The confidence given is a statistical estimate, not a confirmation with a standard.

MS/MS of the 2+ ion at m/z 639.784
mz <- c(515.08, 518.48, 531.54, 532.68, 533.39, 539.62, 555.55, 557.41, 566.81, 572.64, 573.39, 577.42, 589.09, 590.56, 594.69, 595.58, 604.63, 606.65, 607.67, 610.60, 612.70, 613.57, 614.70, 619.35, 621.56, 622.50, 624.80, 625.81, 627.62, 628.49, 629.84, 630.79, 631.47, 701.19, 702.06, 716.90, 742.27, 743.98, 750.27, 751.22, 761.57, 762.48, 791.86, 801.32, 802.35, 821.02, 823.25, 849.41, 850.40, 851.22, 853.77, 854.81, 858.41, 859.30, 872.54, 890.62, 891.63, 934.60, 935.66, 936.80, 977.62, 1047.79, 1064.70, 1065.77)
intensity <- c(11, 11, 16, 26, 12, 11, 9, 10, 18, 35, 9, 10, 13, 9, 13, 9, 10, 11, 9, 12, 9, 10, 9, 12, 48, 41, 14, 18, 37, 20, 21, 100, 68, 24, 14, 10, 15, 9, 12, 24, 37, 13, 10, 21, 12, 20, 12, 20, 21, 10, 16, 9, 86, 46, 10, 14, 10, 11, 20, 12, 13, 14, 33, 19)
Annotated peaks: 531.54 is y4; 761.57 is y6; 890.62 is y7; 977.62 is y8; 1064.70 is y9; 518.48 is b5; 934.60 is b8; 630.79 is prec-H2O(2+); 762.48 is y6 13C; 891.63 is y7 13C; 1065.77 is y9 13C
Potential peptides:
1. VDSSEDDWLGR	0.99
Formula: C53H79N15O22 | Share of listed intensity explained: 22% | Backbone bonds with an ion: 6 of 10 | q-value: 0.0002 | Taxon: Selaginella moellendorffii | Observed mass: 1277.553 Da | Order not shown by the fragments: V1-D2, L9-R11

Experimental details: The sample was taken from Selaginella moellendorffii. Conditions of this sample: run type: fraction series; material: green tissue; extract: native protein extract, size exclusion chromatography; fraction: SEC fraction 04. Proteolytic enzyme: trypsin. What were the spectra measured on? Orbitrap Fusion Lumos. The fragment scans are low resolution (about ±0.5 m/z).